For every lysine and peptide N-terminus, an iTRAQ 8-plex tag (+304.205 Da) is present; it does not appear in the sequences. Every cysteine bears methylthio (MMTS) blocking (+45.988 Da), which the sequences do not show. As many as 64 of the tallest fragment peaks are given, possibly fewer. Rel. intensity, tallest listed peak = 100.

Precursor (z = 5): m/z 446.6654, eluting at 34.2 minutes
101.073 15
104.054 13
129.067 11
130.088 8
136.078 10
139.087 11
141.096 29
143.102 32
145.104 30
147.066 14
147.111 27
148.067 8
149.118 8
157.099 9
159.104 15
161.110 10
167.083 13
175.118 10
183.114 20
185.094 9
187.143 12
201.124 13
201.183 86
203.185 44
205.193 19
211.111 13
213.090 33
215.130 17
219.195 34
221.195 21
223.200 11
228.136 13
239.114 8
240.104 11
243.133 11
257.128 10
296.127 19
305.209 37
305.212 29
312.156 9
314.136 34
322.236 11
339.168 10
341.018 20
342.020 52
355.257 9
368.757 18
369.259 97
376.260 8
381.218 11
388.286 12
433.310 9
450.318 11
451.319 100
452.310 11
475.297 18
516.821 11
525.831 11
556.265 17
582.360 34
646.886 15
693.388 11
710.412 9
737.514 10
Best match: KPDTIEVQQMK
Confidence: 99%
Mods: only the fixed ones; Formula: C77[13C]21H169N24[15N]3O28S; Precursor error: -2.7 ppm; Bond coverage: 7 of 10; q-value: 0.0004
Fragment matches:
101.073 15 none
104.054 13 imm. M
129.067 11 none
130.088 8 none
136.078 10 none
139.087 11 none
141.096 29 none
143.102 32 none
145.104 30 none
147.066 14 none
147.111 27 none
148.067 8 none
149.118 8 none
157.099 9 none
159.104 15 none
161.110 10 none
167.083 13 none
175.118 10 none
183.114 20 none
185.094 9 none
187.143 12 none
201.124 13 none
201.183 86 none
203.185 44 none
205.193 19 none
211.111 13 none
213.090 33 none
215.130 17 none
219.195 34 none
221.195 21 none
223.200 11 none
228.136 13 none
239.114 8 none
240.104 11 none
243.133 11 none
257.128 10 none
296.127 19 none
305.209 37 none
305.212 29 whole tag
312.156 9 none
314.136 34 internal PDT
322.236 11 none
339.168 10 none
341.018 20 none
342.020 52 none
355.257 9 none
368.757 18 none
369.259 97 b1++
376.260 8 none
381.218 11 none
388.286 12 none
433.310 9 y1-H2O
450.318 11 none
451.319 100 y1
452.310 11 none
475.297 18 b3++
516.821 11 b4-H2O++
525.831 11 b4++
556.265 17 internal PDTIE
582.360 34 y2
646.886 15 b6++
693.388 11 y3-NH3
710.412 9 y3
737.514 10 b1

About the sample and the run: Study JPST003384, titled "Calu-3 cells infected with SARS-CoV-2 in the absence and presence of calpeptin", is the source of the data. Sampled organism(s): Homo sapiens. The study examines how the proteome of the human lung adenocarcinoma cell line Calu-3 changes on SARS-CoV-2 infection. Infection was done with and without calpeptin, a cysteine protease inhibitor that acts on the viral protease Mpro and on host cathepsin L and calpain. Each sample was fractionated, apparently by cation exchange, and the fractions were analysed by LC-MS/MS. Sample conditions: strain: Calu-3; material: cells. Peptides were generated by digestion with trypsin. Acquisition instrument: TripleTOF 5600.